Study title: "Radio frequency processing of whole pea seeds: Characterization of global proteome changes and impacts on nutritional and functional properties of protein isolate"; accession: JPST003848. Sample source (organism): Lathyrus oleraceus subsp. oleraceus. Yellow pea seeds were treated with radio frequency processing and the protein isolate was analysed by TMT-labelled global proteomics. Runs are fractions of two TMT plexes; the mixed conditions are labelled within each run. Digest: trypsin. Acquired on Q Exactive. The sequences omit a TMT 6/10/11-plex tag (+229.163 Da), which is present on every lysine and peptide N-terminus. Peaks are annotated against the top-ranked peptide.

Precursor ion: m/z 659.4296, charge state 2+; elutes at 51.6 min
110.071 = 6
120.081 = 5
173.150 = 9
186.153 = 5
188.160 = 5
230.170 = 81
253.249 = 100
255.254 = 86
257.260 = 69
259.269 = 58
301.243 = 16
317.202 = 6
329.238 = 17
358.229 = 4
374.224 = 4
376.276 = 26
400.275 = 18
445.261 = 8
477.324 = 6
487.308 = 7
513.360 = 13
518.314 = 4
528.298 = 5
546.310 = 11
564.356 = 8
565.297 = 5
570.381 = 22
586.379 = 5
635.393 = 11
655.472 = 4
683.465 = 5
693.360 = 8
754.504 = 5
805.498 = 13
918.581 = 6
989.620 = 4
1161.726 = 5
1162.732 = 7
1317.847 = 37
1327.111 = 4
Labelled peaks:
y1 +K: 376.276
y2 +T: 477.324
y3 +S: 564.356
y4 +A: 635.393
y6 +GL: 805.498
y7 +L: 918.581
y8 +A: 989.620
b1 +V: 329.238
b2 +A: 400.275
b3 +L: 513.360
b4 +G: 570.381
b5 +L: 683.465
b6 +A: 754.504
a1: 301.243
a5: 655.472
precursor: 1317.847
tag ion: 230.170
Call: VALGLASTK
Conf.: 99%
Other possibilities: -
Formula: C54[13C]8H110N12[15N]2O16
Mass error: +1.0 ppm
Share of listed intensity explained: 41%
Backbone bonds with an ion: 8 of 8
Source protein: SKI-interacting protein SKIP SNW domain-containing protein (KIW84_060738, A0A9D4W295)
Neutral mass: 1316.845 Da